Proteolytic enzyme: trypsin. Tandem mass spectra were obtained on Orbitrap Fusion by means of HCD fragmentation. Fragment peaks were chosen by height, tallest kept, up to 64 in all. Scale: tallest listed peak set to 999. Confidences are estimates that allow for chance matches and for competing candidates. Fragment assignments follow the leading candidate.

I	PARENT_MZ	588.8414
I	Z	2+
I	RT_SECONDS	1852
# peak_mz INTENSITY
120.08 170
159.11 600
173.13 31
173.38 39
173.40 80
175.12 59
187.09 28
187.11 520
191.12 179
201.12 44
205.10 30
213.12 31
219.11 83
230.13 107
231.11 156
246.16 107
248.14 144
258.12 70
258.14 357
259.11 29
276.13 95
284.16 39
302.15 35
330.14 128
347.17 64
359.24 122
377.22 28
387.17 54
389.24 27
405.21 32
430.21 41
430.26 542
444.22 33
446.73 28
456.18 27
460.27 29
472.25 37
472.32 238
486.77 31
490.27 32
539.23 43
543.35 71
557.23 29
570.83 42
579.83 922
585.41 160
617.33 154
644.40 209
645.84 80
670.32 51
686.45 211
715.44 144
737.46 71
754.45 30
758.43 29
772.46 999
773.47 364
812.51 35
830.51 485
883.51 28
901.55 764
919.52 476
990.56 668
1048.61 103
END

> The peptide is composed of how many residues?
Number of residues: 11.

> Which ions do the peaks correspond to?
[(175.12, "y1 +R"), (246.16, "y2 +A"), (359.24, "y3 +I"), (472.32, "y4 +L"), (585.41, "y5 +I"), (686.45, "y6 +T"), (830.51, "y8 +GS"), (901.55, "y9 +A"), (1048.61, "y10 +F"), (276.13, "b2 +QF"), (347.17, "b3 +A"), (258.12, "b2-H2O"), (259.11, "b2-NH3"), (330.14, "b3-NH3"), (387.17, "b4-NH3"), (248.14, "a2"), (579.83, "prec-H2O(2+)"), (120.08, "imm(F)")]

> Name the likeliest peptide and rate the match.
1. QFAGSTILIAR, high, 99%
Probably co-isolated: SVAFGATLPSVK (2+, m/z 588.84): b2 187.11, b3 258.14, b4 405.21, y4 430.26, y5 543.35, y6 644.40, y7 715.44, y8 772.46, y9 919.52, y10 990.56